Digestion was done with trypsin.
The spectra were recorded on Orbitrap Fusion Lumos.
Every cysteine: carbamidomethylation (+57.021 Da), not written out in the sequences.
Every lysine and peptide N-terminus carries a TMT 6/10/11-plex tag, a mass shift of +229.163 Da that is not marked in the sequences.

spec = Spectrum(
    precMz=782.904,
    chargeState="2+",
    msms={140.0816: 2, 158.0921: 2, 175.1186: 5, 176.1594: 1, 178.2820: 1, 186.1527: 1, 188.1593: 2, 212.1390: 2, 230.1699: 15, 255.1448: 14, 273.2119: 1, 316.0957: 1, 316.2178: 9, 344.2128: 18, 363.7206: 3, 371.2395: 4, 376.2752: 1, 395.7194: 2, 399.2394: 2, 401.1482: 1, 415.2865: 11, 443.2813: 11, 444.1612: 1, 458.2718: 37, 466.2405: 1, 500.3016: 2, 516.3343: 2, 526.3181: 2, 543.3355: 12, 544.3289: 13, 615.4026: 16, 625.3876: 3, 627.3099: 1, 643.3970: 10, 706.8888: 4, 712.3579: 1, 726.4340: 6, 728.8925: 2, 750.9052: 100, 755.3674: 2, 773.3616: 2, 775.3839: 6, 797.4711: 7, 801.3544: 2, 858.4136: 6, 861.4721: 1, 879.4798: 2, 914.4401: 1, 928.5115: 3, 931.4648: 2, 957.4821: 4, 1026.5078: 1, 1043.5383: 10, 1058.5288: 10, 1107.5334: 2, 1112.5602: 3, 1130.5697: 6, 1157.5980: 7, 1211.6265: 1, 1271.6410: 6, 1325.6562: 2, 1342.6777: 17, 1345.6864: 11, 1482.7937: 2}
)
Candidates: {"NVTVM[Oxidation]AMDSVPR": "99%"}
PTMs: oxidation on M5; Matched intensity: 76%; Bond coverage: 8 of 11; Residues the ladder does not order: M5-A6, M7-D8, V10-P11
Labelled peaks:
y1-NH3 158.0921
y1 175.1186
tag ion 230.1699
y2-NH3 255.1448
a1 316.2178
b1 344.2128
y3 371.2395
a2 415.2865
b2 443.2813
y4 458.2718
a3 516.3343
b3-H2O 526.3181
b3 544.3289
a4 615.4026
b4-H2O 625.3876
b4 643.3970
b5-CH4SO 726.4340
precursor-CH4SO²⁺ 750.9052
b6-CH4SO 797.4711
y8-CH4SO 858.4136
b6 861.4721
b7-CH4SO 928.5115
y9-CH4SO 957.4821
b8-CH4SO 1043.5383
y10-CH4SO 1058.5288
b8 1107.5334
b9-CH4SO 1130.5697
y11-CH4SO 1157.5980